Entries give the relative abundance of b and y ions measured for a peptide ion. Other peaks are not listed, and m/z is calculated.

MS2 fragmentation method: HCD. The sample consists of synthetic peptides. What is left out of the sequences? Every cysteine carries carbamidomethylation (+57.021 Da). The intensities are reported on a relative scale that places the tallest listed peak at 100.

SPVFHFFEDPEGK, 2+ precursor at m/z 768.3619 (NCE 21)
{"mz": 147.113, "i": 1} y1
{"mz": 185.092, "i": 3} b2
{"mz": 204.134, "i": 17} y2
{"mz": 284.160, "i": 11} b3
{"mz": 430.230, "i": 100} y4
{"mz": 431.229, "i": 21} b4
{"mz": 545.257, "i": 11} y5
{"mz": 553.251, "i": 5} y9++
{"mz": 568.288, "i": 15} b5
{"mz": 626.785, "i": 20} y10++
{"mz": 674.299, "i": 2} y6
{"mz": 676.320, "i": 10} y11++
{"mz": 715.356, "i": 13} b6
{"mz": 724.846, "i": 4} y12++
{"mz": 821.368, "i": 18} y7
{"mz": 862.425, "i": 2} b7
{"mz": 968.436, "i": 21} y8
{"mz": 991.467, "i": 11} b8
{"mz": 1105.495, "i": 23} y9
{"mz": 1106.494, "i": 88} b9
{"mz": 1252.563, "i": 13} y10
{"mz": 1332.589, "i": 12} b11

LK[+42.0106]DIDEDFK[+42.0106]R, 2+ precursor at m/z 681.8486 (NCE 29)
{"mz": 175.119, "i": 6} y1
{"mz": 284.197, "i": 35} b2
{"mz": 345.224, "i": 3} y2
{"mz": 399.224, "i": 30} b3
{"mz": 492.293, "i": 10} y3
{"mz": 512.308, "i": 3} b4
{"mz": 607.320, "i": 9} y4
{"mz": 625.307, "i": 14} y9++
{"mz": 627.335, "i": 2} b5
{"mz": 736.362, "i": 15} y5
{"mz": 851.389, "i": 37} y6
{"mz": 964.473, "i": 26} y7
{"mz": 1079.500, "i": 100} y8
{"mz": 1249.606, "i": 5} y9

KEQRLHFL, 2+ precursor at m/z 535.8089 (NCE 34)
{"mz": 132.102, "i": 6} y1
{"mz": 258.145, "i": 5} b2
{"mz": 279.170, "i": 43} y2
{"mz": 328.198, "i": 1} b5++
{"mz": 386.203, "i": 2} b3
{"mz": 396.727, "i": 100} b6++
{"mz": 407.240, "i": 7} y6++
{"mz": 416.229, "i": 13} y3
{"mz": 470.262, "i": 75} b7++
{"mz": 471.761, "i": 6} y7++
{"mz": 529.313, "i": 2} y4
{"mz": 542.305, "i": 11} b4
{"mz": 655.389, "i": 8} b5
{"mz": 685.414, "i": 6} y5
{"mz": 792.448, "i": 28} b6
{"mz": 813.473, "i": 25} y6
{"mz": 942.516, "i": 33} y7

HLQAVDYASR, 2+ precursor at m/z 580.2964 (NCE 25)
{"mz": 175.119, "i": 3} y1
{"mz": 251.150, "i": 100} b2
{"mz": 262.151, "i": 1} y2
{"mz": 333.188, "i": 1} y3
{"mz": 379.209, "i": 10} b3
{"mz": 450.246, "i": 7} b4
{"mz": 496.251, "i": 22} y4
{"mz": 511.767, "i": 5} y9++
{"mz": 549.314, "i": 5} b5
{"mz": 611.278, "i": 9} y5
{"mz": 664.341, "i": 10} b6
{"mz": 710.347, "i": 8} y6
{"mz": 781.384, "i": 22} y7
{"mz": 898.442, "i": 1} b8
{"mz": 909.442, "i": 63} y8
{"mz": 1022.527, "i": 18} y9

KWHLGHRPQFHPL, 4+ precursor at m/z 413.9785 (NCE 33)
{"mz": 132.102, "i": 3} y1
{"mz": 226.624, "i": 2} b3++
{"mz": 229.155, "i": 100} y2
{"mz": 257.145, "i": 3} y4++
{"mz": 315.182, "i": 2} b2
{"mz": 344.523, "i": 1} y8+++
{"mz": 366.214, "i": 2} y3
{"mz": 380.877, "i": 1} b9+++
{"mz": 401.224, "i": 2} y10+++
{"mz": 446.911, "i": 5} y11+++
{"mz": 452.240, "i": 7} b3
{"mz": 508.937, "i": 3} y12+++
{"mz": 516.280, "i": 3} y8++
{"mz": 544.791, "i": 10} y9++
{"mz": 570.812, "i": 4} b9++
{"mz": 601.333, "i": 5} y10++
{"mz": 622.346, "i": 6} b5
{"mz": 644.346, "i": 5} b10++
{"mz": 669.863, "i": 1} y11++

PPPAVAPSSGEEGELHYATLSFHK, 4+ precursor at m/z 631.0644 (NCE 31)
{"mz": 147.113, "i": 6} y1
{"mz": 195.113, "i": 5} b2
{"mz": 284.172, "i": 10} y2
{"mz": 363.203, "i": 18} b4
{"mz": 431.240, "i": 2} y3
{"mz": 462.271, "i": 42} b5
{"mz": 518.272, "i": 9} y4
{"mz": 533.308, "i": 100} b6
{"mz": 552.285, "i": 12} y9++
{"mz": 608.827, "i": 9} y10++
{"mz": 630.361, "i": 13} b7
{"mz": 663.650, "i": 32} y18+++
{"mz": 673.349, "i": 2} y11++
{"mz": 687.329, "i": 2} y19+++
{"mz": 701.859, "i": 32} y12++
{"mz": 717.393, "i": 11} b8
{"mz": 732.404, "i": 9} y6
{"mz": 766.381, "i": 26} y13++
{"mz": 803.441, "i": 16} y7
{"mz": 804.425, "i": 5} b9
{"mz": 830.902, "i": 13} y14++
{"mz": 859.413, "i": 40} y15++
{"mz": 859.905, "i": 14} b17++
{"mz": 861.446, "i": 6} b10
{"mz": 902.929, "i": 32} y16++
{"mz": 946.445, "i": 36} y17++
{"mz": 966.504, "i": 21} y8
{"mz": 990.489, "i": 2} b11
{"mz": 994.971, "i": 15} y18++
{"mz": 1103.563, "i": 12} y9
{"mz": 1216.647, "i": 6} y10
{"mz": 1402.711, "i": 2} y12

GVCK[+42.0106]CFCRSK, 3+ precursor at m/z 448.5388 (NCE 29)
{"mz": 147.113, "i": 7} y1
{"mz": 157.097, "i": 8} b2
{"mz": 234.145, "i": 2} y2
{"mz": 349.176, "i": 1} y5++
{"mz": 390.246, "i": 5} y3
{"mz": 429.191, "i": 7} y6++
{"mz": 514.244, "i": 22} y7++
{"mz": 550.277, "i": 9} y4
{"mz": 594.260, "i": 100} y8++
{"mz": 697.345, "i": 11} y5
{"mz": 857.376, "i": 26} y6
{"mz": 1027.481, "i": 2} y7